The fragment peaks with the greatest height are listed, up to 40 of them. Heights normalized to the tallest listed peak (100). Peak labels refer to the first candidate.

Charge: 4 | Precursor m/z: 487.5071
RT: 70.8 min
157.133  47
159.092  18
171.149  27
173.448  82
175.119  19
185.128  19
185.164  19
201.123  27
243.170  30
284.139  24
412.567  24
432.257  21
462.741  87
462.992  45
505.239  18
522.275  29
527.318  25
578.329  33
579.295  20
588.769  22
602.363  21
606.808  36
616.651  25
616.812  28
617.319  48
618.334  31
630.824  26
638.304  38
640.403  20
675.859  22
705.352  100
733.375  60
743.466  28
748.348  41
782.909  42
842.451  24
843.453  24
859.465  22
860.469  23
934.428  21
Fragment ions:
y_1 175.12
y_11(3+) 412.57
y_12(2+) 675.86
y_13(2+) 733.38
y_14(2+) 782.91
y_14(3+) 522.28
y_16(3+) 616.65
y_16(4+) 462.74
b_5-H2O 579.30
imm. W 159.09
y_16(4+) M+1 462.99
Possible sequences:
1) VPWVDDSGKVQVNKGYR (0.90)
Modifications: none | Molecular formula: C87H135N25O26 | Calculated monoisotopic mass: 1946.0010 Da | Bonds covered: 6 of 16 | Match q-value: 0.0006 | Observed mass: 1945.999 Da | Order taken from the database: P2-W3, S7-Y16

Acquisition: Sample details: material: cell lysate; treatment: vehicle (DMSO); time: 4 h. Proteolysis: trypsin. Spectrometer: Orbitrap Fusion.